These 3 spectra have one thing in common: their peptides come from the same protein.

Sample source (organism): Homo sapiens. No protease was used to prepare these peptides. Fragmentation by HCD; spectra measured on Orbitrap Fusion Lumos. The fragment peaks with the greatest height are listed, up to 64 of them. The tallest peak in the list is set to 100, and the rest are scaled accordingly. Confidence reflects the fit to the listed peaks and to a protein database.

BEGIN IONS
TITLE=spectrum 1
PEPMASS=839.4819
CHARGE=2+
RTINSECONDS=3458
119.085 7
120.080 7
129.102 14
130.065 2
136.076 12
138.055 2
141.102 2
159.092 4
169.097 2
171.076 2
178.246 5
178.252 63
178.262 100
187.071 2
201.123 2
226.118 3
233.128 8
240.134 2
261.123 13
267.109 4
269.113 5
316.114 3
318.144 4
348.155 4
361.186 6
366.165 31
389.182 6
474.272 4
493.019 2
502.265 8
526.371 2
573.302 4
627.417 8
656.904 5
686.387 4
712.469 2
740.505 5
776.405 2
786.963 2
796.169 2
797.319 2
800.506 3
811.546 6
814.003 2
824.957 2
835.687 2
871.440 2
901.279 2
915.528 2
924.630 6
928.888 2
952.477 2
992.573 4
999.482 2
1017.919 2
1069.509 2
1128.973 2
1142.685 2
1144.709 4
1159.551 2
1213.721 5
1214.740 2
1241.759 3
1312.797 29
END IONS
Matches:
- APGYLAITKKVAVPYS [0.99]
Peak labels: 136.076 imm Y, 141.102 a2+, 169.097 b2+, 226.118 b3+, 269.113 y2+, 318.144 internal-PGY, 348.155 y3-H2O+, 361.186 a4+, 366.165 y3+, 389.182 b4+, 474.272 a5+, 502.265 b5+, 573.302 b6+, 656.904 b13++, 686.387 b7+, 786.963 b15++, 915.528 b9+, 992.573 y9+, 1142.685 b11+, 1213.721 b12+, 1312.797 b13+

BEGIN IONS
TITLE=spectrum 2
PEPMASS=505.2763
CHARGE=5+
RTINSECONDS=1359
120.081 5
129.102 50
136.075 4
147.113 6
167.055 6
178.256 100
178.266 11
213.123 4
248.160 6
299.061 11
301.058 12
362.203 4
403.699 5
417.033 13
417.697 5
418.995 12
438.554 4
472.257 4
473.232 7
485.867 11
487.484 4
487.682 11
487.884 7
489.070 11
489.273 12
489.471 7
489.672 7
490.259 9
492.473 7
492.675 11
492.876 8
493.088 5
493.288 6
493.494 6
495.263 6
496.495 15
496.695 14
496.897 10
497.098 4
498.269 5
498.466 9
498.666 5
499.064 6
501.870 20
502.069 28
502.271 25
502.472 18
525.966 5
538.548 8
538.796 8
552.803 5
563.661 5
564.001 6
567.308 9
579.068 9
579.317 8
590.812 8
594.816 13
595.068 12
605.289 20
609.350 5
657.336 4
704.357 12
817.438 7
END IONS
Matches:
- KEGGPNNHLLKNM(+15.99)KKIVDQNTK [0.99]
Peak labels: 129.102 y1-H2O+, 147.113 y1+, 248.160 y2+, 362.203 y3+, 417.697 b8++, 473.232 y4-NH3+, 490.259 y4+, 492.473 precursor-CH4SO^5, 492.675 precursor-CH4SO^5 iso1, 492.876 precursor-CH4SO^5 iso2, 501.870 precursor-NH3^5, 502.069 precursor-NH3^5 iso1, 502.271 precursor-NH3^5 iso2, 502.472 precursor-NH3^5 iso3, 525.966 y13+++, 563.661 y14+++, 564.001 y14+++ iso1, 605.289 y5+, 609.350 y15+++, 704.357 y6+, 817.438 y7+

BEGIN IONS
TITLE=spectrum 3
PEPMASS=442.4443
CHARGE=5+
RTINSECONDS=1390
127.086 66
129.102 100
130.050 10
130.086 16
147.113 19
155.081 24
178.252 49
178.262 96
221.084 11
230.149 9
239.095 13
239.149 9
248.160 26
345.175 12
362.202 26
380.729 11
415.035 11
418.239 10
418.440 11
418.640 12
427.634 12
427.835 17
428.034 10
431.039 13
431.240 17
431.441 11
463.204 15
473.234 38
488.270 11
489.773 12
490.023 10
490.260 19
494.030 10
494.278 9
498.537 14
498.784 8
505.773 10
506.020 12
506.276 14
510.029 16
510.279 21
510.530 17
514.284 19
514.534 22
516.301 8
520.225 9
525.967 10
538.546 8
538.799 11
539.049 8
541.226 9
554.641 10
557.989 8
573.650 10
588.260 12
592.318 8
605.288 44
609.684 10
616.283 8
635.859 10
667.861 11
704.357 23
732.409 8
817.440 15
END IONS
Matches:
- GPNNHLLKNM(+15.99)KKIVDQNTK [0.99]
Peak labels: 127.086 a2+, 129.102 y1-H2O+, 130.086 y1-NH3+, 147.113 y1+, 155.081 b2+, 230.149 y2-H2O+, 248.160 y2+, 345.175 y3-NH3+, 362.202 y3+, 431.039 y18^5, 431.240 y18^5 iso1, 431.441 y18^5 iso2, 463.204 internal-PNNH, 473.234 y4-NH3+, 488.270 y12+++, 490.260 y4+, 520.225 b5+, 525.967 y13+++, 573.650 b15+++, 588.260 y5-NH3+, 605.288 y5+, 616.283 b6-NH3+, 635.859 y11-CH4SO++, 667.861 y11++, 704.357 y6+, 817.440 y7+

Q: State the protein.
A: Carboxypeptidase E (CPE, P16870).

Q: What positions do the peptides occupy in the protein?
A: KEGGPNNHLLKNMKKIVDQNTK (203-224), GPNNHLLKNMKKIVDQNTK (206-224), APGYLAITKKVAVPYS (425-440).

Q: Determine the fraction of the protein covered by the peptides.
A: They cover 8% of the protein, 38 of its 476 residues.